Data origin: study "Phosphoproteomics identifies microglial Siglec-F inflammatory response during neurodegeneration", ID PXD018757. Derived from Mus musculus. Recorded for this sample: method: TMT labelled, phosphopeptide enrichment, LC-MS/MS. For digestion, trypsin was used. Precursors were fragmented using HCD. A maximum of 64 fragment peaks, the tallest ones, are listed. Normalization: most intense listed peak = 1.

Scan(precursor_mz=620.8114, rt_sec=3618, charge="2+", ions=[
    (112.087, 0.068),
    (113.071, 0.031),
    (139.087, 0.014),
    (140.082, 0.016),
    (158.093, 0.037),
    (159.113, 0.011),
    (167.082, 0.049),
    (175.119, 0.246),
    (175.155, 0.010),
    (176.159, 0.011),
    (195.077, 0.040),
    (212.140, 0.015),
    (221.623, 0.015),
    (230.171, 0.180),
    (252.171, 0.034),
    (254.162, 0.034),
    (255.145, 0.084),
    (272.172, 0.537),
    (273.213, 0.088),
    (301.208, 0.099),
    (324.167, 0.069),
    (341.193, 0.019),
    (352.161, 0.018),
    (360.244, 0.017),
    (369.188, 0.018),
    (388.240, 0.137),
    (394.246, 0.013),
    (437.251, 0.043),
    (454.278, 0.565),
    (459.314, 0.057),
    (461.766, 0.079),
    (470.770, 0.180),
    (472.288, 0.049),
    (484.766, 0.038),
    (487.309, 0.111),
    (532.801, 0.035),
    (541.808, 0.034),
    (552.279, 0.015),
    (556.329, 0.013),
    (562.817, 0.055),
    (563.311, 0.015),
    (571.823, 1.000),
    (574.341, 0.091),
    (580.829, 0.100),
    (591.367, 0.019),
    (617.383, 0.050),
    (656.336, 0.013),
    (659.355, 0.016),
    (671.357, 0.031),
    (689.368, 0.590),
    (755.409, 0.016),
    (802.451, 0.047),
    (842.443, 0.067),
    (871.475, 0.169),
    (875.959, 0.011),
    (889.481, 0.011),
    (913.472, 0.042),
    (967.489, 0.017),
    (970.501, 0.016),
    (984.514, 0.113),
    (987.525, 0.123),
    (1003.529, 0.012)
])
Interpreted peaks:
mz,ion
112.087,immonium R-NH3
158.093,y1-NH3
175.119,y1
230.171,whole tag
254.162,y2-H2O
255.145,y2-NH3
272.172,y2
273.213,a1
301.208,b1
341.193,y3-H3PO4
360.244,a2
388.240,b2
454.278,y4-H3PO4
459.314,a3
487.309,b3
556.329,b4-H2O
571.823,precursor-H3PO4++
574.341,b4
656.336,y6-H3PO4
671.357,b5-H2O
689.368,b5
755.409,y7-H3PO4
802.451,b6
842.443,y8-H3PO4
871.475,b7-H3PO4
Call: [TMT6plex]-ASVSDLS[Phospho]PR
Conf.: almost certain, 99%
Alternatives: -
Modified residues: a TMT 6/10/11-plex tag on the N-terminus and phosphorylation on S7 | Elemental formula: C46[13C]4H87N13[15N]O20P | Monoisotopic mass: 1239.6063 Da | Bonds covered: 8 of 8 | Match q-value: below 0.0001 | Observed mass: 1239.608 Da | Order taken from the database: none